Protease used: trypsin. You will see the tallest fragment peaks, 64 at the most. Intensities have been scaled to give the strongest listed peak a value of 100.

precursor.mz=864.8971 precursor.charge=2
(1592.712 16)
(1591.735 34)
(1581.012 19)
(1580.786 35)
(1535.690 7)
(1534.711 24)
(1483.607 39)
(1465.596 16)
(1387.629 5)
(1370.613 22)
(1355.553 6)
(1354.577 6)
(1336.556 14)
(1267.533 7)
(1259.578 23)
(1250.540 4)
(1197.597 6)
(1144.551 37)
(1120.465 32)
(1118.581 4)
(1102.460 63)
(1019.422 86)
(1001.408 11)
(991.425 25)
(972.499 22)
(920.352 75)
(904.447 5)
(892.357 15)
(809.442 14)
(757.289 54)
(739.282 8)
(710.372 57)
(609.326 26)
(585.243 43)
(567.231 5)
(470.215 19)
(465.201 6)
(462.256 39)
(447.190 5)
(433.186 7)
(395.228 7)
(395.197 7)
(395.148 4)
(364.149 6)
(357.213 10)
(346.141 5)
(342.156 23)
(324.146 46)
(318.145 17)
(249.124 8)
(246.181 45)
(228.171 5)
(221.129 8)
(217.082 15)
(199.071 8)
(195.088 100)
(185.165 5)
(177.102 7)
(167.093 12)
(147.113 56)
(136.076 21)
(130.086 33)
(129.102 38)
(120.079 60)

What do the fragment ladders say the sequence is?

Precursor record: m/z 864.8971 | charge 2+ | neutral mass 1727.780 Da.

y series read C-terminus first; origin at water plus a proton (19.018):
y1 147.113: +128.095 = K
y2 246.181: +99.068 = V
y4 462.256: +216.075 = a gap that fits D + T, or E + S (order open)
y5 609.326: +147.070 = F
y6 710.372: +101.046 = T
y7 809.442: +99.070 = V
y8 972.499: +163.057 = Y
y10 1144.551: +172.052 = a gap that fits D + G (order open)
y11 1259.578: +115.027 = D
y12 1387.629: +128.051 = Q
y13 1534.711: +147.082 = F
y14 1591.735: +57.024 = G
Subtracting the last y ion from MH+: 137.05 = H

b series, reading in from the N-terminus, initial value a proton (1.007):
b2 195.088: +194.081 = a gap that fits G + H (order open)
b3 342.156: +147.068 = F
b4 470.215: +128.059 = Q
b5 585.243: +115.028 = D
b7 757.289: +172.046 = a gap that fits D + G (order open)
b8 920.352: +163.063 = Y
b9 1019.422: +99.070 = V
b10 1120.465: +101.043 = T
b11 1267.533: +147.068 = F
b12 1354.577: +87.044 = S
b13 1483.607: +129.030 = E
The whole peptide (MH+ - H2O) lies 227.17 above the last b ion, matching a gap that fits K + V (order open)

Partial sequence: HGFQD[gap 172.046]YVTFSEVK.

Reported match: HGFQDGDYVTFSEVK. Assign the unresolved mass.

Gap 172.046 -> GD (172.048)
The peptide's calculated mass is 1727.779 Da.

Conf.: 99%
Explained peaks: 120.079 is imm. F | 129.102 is y1-H2O | 130.086 is y1-NH3 | 136.076 is imm. Y | 147.113 is y1 | 167.093 is a2 | 195.088 is b2 | 199.071 is internal-SE-H2O | 217.082 is internal-SE | 221.129 is internal-TF-CO | 228.171 is y2-H2O | 246.181 is y2 | 249.124 is internal-TF | 324.146 is b3-H2O | 342.156 is b3 | 346.141 is internal-FSE-H2O | 357.213 is y3-H2O | 364.149 is internal-FSE | 462.256 is y4 | 465.201 is internal-TFSE | 470.215 is b4 | 567.231 is b5-H2O | 585.243 is b5 | 609.326 is y5 | 710.372 is y6 | 739.282 is b7-H2O | 757.289 is b7 | 809.442 is y7 | 892.357 is a8 | 920.352 is b8 | 972.499 is y8 | 991.425 is a9 | 1001.408 is b9-H2O | 1019.422 is b9 | 1102.460 is b10-H2O | 1120.465 is b10 | 1144.551 is y10 | 1259.578 is y11 | 1267.533 is b11 | 1336.556 is b12-H2O | 1354.577 is b12 | 1370.613 is y12-NH3 | 1387.629 is y12 | 1465.596 is b13-H2O | 1483.607 is b13 | 1534.711 is y13 | 1591.735 is y14